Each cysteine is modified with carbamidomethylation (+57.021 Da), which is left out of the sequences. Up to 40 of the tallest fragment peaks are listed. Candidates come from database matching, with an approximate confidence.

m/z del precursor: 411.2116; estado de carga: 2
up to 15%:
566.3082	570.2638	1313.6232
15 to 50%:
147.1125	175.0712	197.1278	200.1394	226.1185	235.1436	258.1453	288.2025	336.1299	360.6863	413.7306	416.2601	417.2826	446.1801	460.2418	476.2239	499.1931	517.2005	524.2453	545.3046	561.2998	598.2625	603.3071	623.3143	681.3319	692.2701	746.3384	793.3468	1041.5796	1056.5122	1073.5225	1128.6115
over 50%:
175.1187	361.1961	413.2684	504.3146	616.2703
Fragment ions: {"y1": 175.12, "y6^2": 360.69, "y4": 524.25, "y5": 623.31}
Possible sequences:
  TPVDYAR - good, 90%
PTMs: none; Elemental formula: C36H56N10O12; Intensity explained: 14%; Bond coverage: 4 of 6; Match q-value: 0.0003; From protein: ARF GTPase-activating protein GIT2 (GIT2, Q14161); Residues: 202-208; Stretches of unproven order: D4-A6

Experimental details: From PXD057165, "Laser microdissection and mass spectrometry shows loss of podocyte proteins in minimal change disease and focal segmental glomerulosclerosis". Taxonomy: Homo sapiens. Sample conditions: material: kidney glomeruli (laser-microdissected, FFPE biopsy); clinical group: membranous nephropathy. The protease used was trypsin. Spectra were acquired on Q Exactive.